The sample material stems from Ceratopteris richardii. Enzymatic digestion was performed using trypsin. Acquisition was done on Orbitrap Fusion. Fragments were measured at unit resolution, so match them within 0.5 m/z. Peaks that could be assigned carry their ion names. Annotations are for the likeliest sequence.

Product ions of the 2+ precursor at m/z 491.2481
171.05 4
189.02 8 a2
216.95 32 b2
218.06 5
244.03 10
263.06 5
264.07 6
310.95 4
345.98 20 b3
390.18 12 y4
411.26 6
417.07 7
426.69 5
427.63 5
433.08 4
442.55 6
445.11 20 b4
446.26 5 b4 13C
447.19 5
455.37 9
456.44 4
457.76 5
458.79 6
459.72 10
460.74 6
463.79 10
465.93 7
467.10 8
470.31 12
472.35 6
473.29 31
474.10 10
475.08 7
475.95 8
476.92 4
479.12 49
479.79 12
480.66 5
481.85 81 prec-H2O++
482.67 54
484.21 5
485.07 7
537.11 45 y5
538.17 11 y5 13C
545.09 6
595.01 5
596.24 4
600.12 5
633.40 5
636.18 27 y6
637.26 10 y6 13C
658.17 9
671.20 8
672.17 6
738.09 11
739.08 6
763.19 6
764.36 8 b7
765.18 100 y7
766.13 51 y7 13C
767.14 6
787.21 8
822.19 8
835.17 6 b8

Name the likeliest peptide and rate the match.
SEEVFTAAK (prob. 99%)